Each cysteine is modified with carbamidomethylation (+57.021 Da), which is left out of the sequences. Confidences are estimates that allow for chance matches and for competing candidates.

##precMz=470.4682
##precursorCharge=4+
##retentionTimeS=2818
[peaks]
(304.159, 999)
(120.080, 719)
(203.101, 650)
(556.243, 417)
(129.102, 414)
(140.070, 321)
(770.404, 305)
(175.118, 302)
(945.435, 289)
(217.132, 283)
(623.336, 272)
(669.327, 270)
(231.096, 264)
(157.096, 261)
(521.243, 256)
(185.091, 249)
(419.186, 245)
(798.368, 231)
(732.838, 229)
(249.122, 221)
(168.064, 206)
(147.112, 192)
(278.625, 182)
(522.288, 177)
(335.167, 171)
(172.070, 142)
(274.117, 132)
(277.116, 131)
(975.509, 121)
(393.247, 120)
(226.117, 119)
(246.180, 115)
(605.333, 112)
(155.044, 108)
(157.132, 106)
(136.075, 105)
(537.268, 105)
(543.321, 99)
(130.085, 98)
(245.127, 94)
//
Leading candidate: TESPFEDKFEIHDER - 0.99
Modified residues: none
Molecular formula: C82H119N21O30
Error: +0.3 ppm
Protein match: Protein OPY2 (OPY2, Q06810)
Protein's organism: Saccharomyces cerevisiae
Observed mass: 1877.844 Da
Stretches of unproven order: T1-E2, F5-D7
Peak assignments: y1 = 175.12, y2 = 304.16, y3 = 419.19, y4 = 556.24, y4(2+) = 278.63, y5 = 669.33, y5(2+) = 335.17, y6 = 798.37, y7 = 945.44, y8(2+) = 537.27, y11(2+) = 732.84, y12(3+) = 521.24, b2 = 231.10, a2 = 203.10, SP-CO internal = 157.10, SP internal = 185.09, PF-CO internal = 217.13, PF internal = 245.13, FE-CO internal = 249.12, FE internal = 277.12, F immonium = 120.08

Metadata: In terms of species, the sample is from Saccharomyces cerevisiae. Immunopurified OST complexes (Ost4-1D4 tag) digested by FASP with trypsin; for site occupancy, peptides deglycosylated with EndoH; C18 ZipTip desalting; nanoLC C18 on Q Exactive, HCD data-dependent MS/MS (400–2000 m/z for occupancy, 800–2000 m/z for glycoprofiling). Recorded for this sample: strain: BY4742 derivative; material: purified oligosaccharyltransferase complex; genotype: OST3 complex only (ost6 deletion, OST3 overexpression, OST4-1D4 tag); extract: tryptic peptides, EndoH deglycosylated. Peptides were produced with trypsin as the protease. Spectra from Q Exactive, fragmentation method HCD.